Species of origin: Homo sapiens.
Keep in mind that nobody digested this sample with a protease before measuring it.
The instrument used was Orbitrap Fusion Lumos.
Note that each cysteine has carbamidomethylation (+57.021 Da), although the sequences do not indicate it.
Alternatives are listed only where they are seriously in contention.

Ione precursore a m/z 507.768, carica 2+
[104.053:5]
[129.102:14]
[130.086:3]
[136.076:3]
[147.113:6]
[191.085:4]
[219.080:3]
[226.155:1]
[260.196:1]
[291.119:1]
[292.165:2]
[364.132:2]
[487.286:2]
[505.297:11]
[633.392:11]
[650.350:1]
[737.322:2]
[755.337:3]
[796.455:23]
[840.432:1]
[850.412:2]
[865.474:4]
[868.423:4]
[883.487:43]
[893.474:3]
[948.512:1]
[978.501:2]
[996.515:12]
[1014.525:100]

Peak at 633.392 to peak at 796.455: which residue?
The gap amounts to 163.063; the matching residue is tyrosine (Y) at residue mass 163.063.

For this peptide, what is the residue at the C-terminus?
K, that is, lysine.

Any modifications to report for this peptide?
Nope.

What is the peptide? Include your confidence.
MSYKGSTLK
Certainty: 0.99

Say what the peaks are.
104.05 = imm(M) | 129.10 = y1-H2O | 130.09 = y1-NH3 | 136.08 = imm(Y) | 147.11 = y1 | 191.09 = a2 | 219.08 = b2 | 260.20 = y2 | 292.17 = internal YK | 364.13 = b3-H2O | 487.29 = y5-H2O | 505.30 = y5 | 633.39 = y6 | 737.32 = b7-H2O | 755.34 = b7 | 796.46 = y7 | 840.43 = a8 | 850.41 = b8-H2O | 865.47 = y8-H2O | 868.42 = b8 | 883.49 = y8 | 1014.53 = parent

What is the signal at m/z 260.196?
It is y2 at m/z 260.196: the last 2 residues (LK), charge 1+.

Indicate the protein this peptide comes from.
Folliculin-interacting protein 1 (FNIP1, Q8TF40), residues 139 to 147 (other genes whose proteins hold it: 1).

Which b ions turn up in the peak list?
b2, b7 and b8.

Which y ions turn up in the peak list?
y1, y2, y5, y6, y7 and y8.